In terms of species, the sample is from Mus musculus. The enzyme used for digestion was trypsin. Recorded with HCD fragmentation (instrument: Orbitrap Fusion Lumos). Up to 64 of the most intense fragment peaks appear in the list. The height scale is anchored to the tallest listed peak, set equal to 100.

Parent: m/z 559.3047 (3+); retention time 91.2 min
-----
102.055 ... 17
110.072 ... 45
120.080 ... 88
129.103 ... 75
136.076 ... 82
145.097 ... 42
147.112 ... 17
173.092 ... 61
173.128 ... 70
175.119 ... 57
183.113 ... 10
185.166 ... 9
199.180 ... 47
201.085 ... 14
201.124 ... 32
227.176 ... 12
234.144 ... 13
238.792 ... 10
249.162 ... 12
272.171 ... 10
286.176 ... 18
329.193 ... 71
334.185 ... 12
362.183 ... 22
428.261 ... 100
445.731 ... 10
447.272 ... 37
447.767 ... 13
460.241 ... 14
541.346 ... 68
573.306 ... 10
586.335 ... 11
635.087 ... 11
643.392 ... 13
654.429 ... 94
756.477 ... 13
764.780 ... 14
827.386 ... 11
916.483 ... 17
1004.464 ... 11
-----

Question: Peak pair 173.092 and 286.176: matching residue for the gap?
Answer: The interval measures 113.084 and matches leucine or isoleucine (L/I), residue mass 113.084.

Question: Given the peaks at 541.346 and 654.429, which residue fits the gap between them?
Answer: The interval measures 113.083 and matches leucine or isoleucine (L/I), residue mass 113.084.

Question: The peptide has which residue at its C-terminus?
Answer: R (arginine).

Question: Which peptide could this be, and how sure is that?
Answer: TAIYGESNSVLIVGPR
Estimated confidence: very high
Runners-up: nothing close

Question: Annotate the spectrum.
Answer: 428.261 -> y4+ | 654.429 -> y6+ | 136.076 -> Y immonium | 329.193 -> y3+ | 541.346 -> y5+ | 173.092 -> b2+ | 175.119 -> y1+ | 199.180 -> internal LI-CO | 145.097 -> a2+ | 286.176 -> b3+ | 102.055 -> E immonium | 227.176 -> internal LI | 1004.464 -> b10-H2O+ | 272.171 -> y2+

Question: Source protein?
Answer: Origin recognition complex subunit 4 (Orc4, O88708), residues 52 to 67; the same sequence is also encoded elsewhere (other genes: 1).

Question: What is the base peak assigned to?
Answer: For m/z 428.261, the assignment is y4+: the last 4 residues (VGPR), charge 1+.

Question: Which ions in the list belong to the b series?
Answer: b2 and b3.

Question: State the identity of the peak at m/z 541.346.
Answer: m/z 541.346 corresponds to y5+, i.e. the last 5 residues (IVGPR), charge 1+.